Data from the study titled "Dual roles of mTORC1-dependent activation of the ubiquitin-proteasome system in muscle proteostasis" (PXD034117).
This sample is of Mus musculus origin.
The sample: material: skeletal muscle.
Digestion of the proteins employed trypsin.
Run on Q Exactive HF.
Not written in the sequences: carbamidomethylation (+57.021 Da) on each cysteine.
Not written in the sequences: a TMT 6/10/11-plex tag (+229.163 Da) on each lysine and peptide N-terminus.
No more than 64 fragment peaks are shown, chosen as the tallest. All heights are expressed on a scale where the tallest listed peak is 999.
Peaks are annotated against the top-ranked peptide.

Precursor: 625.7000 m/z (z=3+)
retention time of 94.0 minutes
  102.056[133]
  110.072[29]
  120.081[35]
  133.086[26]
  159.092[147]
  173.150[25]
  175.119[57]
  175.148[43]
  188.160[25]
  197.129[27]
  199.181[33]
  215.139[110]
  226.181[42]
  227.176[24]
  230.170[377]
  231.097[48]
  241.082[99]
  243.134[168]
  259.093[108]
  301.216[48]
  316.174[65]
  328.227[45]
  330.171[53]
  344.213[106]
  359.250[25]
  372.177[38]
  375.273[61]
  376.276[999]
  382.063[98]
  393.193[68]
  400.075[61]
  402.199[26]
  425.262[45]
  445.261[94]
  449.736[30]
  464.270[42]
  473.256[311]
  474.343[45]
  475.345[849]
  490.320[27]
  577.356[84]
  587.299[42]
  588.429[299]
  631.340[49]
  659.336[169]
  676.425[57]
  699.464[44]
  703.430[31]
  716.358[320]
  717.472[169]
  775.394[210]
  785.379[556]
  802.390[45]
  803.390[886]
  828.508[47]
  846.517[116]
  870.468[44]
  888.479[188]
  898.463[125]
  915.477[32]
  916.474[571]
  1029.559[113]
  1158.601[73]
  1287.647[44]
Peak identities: y1 = 376.276; y2 = 475.345; y3 = 588.429; y4 = 717.472; y5 = 846.517; b1 = 344.213; b2 = 473.256; b3 = 659.336; b4 = 716.358; b5 = 803.390; b6 = 916.474; b7 = 1029.559; b8 = 1158.601; b9 = 1287.647; y1-NH3 = 359.250; y4-H2O = 699.464; y5-H2O = 828.508; b5-H2O = 785.379; b6-H2O = 898.463; a2 = 445.261; a3 = 631.340; a5 = 775.394; a6 = 888.479; internal LL-CO = 199.181; internal LE-CO = 215.139; internal LL = 227.176; internal EE-CO = 231.097; internal EE-H2O = 241.082; internal LE = 243.134; internal EE = 259.093; internal LEE = 372.177; immonium E = 102.056; immonium W = 159.092; cleaved tag = 230.170
Best hit: NEWGSLLEELVK
Estimated probability: 90%
Formula: C80[13C]8H141N17[15N]2O25
Calculated monoisotopic mass: 1874.0555 Da
Mass error: +12.1 ppm
Cleavages seen: 11 of 11
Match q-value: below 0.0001
Protein match: ATP-dependent 6-phosphofructokinase, liver type (Pfkl, P12382)
Residues: 130-141
Species: Mus musculus
Measured neutral mass: 1874.078 Da